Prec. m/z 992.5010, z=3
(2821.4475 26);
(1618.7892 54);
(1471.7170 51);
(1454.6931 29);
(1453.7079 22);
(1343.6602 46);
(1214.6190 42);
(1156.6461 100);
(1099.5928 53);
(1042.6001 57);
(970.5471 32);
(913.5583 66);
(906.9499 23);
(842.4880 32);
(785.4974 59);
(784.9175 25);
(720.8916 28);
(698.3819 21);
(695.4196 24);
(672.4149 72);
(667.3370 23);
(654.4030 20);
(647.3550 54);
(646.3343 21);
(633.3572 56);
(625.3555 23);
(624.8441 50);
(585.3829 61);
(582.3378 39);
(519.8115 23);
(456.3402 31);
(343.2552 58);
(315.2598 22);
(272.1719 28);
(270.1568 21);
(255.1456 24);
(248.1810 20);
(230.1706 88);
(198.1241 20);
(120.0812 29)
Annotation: 120.0812 immonium F, 230.1706 whole tag, 255.1456 y2-NH3, 272.1719 y2, 315.2598 a1, 343.2552 b1, 456.3402 b2, 582.3378 y6-CH4SO, 585.3829 b3, 646.3343 y6, 647.3550 b9++, 654.4030 b4-H2O, 672.4149 b4, 695.4196 y7-CH4SO, 720.8916 b10++, 784.9175 b11++, 785.4974 b5, 842.4880 y8-CH4SO, 906.9499 b13++, 913.5583 b6, 970.5471 y9-CH4SO, 1042.6001 b7, 1099.5928 y10-CH4SO, 1156.6461 b8, 1214.6190 y11-CH4SO, 1343.6602 b21-H2O++, 1471.7170 y13-CH4SO, 1618.7892 y14-CH4SO
Plausible peptides: {"(tmt)-LLESLQENHFQEDEQFLGAVM(ox)PR": 0.99}
Chemical formula: C128[13C]4H204N33[15N]O42S
Theoretical neutral mass: 2974.4698 Da
Error: +3.8 ppm
Intensity explained: 79%
Cleavages seen: 14 of 22
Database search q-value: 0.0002
Precursor neutral mass: 2974.481 Da

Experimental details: Sample source (organism): Homo sapiens. Sample conditions: material: lung tissue; clinical group: never-smoker lung adenocarcinoma without EGFR or ALK alteration; extract: tryptic peptides, high-pH reversed-phase fraction, global proteome; fraction: 9. Digestion: trypsin. Setup: Q Exactive, HCD.